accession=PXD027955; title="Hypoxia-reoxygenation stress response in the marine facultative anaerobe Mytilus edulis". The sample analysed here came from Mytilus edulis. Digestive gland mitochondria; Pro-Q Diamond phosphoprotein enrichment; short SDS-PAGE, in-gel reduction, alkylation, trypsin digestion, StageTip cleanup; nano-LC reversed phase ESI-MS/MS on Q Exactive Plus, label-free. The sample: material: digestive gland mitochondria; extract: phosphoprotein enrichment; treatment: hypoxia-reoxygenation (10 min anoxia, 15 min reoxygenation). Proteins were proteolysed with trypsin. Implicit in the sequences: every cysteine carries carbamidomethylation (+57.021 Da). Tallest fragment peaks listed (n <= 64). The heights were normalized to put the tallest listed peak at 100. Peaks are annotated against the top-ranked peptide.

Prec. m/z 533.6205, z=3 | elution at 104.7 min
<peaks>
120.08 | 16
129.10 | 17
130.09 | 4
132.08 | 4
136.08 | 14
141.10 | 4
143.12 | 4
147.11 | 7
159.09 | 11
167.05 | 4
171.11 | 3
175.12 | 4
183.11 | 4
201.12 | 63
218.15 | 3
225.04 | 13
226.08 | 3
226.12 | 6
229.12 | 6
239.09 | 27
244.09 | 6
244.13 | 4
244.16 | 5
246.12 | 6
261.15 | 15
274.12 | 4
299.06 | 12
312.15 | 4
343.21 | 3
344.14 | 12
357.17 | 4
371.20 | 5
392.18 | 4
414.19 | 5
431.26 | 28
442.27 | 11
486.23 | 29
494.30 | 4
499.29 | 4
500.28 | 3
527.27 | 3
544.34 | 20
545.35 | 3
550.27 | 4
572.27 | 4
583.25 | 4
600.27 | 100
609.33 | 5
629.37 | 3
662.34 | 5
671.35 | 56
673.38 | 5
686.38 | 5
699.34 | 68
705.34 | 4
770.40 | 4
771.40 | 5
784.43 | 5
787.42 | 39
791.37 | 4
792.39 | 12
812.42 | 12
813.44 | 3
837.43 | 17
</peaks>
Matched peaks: y1-H2O (129.10), y1-NH3 (130.09), LG-CO internal (143.12), y1 (147.11), LG internal (171.11), NE-H2O internal (226.08), NE internal (244.09), y2-NH3 (244.13), y2 (261.15), a3 (343.21), INE internal (357.17), b3 (371.20), NELG internal (414.19), y4 (431.26), b4 (486.23), y5 (544.34), a5 (572.27), b5-NH3 (583.25), b5 (600.27), a6 (671.35), y6 (673.38), b6 (699.34), y7-NH3 (770.40), a7 (784.43), y7 (787.42), b7 (812.42)
Putative IDs: {"DRVDNVINELGLNK": "confident, 99%"}
Modified residues: none
Formula: C67H115N21O24
Calculated mass: 1597.8424 Da
Error: -1.7 ppm
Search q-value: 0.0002
Measured neutral mass: 1597.840 Da
Order not shown by the fragments: D1-V3, G11-L12